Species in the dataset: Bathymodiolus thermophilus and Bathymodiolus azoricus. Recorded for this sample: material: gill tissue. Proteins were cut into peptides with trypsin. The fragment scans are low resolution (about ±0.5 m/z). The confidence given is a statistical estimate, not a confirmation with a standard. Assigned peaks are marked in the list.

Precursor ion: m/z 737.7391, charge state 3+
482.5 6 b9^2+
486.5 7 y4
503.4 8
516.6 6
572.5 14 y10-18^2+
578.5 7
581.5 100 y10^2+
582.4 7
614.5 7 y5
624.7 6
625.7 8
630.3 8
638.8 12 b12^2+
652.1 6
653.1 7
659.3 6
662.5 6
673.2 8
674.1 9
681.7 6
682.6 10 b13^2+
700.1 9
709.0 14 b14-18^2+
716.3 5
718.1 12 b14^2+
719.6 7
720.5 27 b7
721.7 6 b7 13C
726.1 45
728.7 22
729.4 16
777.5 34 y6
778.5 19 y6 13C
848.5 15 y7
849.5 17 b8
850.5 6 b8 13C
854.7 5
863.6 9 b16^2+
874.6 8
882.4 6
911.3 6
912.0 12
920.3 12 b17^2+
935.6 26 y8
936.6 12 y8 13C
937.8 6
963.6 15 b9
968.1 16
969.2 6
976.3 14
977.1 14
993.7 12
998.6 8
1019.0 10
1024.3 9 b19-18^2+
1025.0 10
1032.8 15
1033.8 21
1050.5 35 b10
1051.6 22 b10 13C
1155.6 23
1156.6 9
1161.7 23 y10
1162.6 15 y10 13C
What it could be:
1) ILSHIGVENSPESAYQLLLK (99%)
Modifications: none
Elemental formula: C100H163N25O31
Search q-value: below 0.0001
Order taken from the database: I1-V7, P11-E12, L18-K20